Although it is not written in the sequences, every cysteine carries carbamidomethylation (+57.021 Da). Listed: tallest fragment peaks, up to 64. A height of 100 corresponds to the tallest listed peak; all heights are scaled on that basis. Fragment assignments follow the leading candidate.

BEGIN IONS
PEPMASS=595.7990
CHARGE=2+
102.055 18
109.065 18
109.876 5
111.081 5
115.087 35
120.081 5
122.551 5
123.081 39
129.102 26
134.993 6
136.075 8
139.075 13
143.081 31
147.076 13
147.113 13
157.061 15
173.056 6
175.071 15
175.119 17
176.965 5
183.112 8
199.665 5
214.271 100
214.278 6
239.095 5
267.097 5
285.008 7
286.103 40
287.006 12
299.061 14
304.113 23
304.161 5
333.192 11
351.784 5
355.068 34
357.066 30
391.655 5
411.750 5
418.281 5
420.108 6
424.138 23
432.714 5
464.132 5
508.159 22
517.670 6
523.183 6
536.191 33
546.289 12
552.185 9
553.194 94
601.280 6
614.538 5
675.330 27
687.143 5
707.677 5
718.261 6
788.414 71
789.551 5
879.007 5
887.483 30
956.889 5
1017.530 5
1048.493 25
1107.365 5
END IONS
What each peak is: 175.119 is y1, 304.161 is y2, 546.289 is y4, 675.330 is y5, 788.414 is y6, 887.483 is y7, 175.071 is b2, 304.113 is b3, 157.061 is b2-H2O, 286.103 is b3-H2O, 147.076 is a2, 102.055 is Imm-E
Top hit: SSEVLEEIER
Conf.: 99%
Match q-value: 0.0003 | Taxon: Synechocystis sp. | Measured neutral mass: 1189.583 Da | Order taken from the database: E7-I8

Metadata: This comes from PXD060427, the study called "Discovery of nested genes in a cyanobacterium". organism=Synechocystis sp. PCC 6803. The sample: strain: PCC 6803; material: cells; genotype: wild type with plasmid pVZ322S expressing Slr1079-3xFLAG; treatment: bait: Slr1079-3xFLAG; time: 24 h after rhamnose induction; medium: CD medium (high-density cultivation); extract: anti-FLAG co-immunoprecipitation eluate. Peptides were generated by digestion with trypsin. The instrument in this experiment was Q Exactive HF. Multiply charged fragments may be listed at their singly charged m/z, since the data were charge-deconvoluted.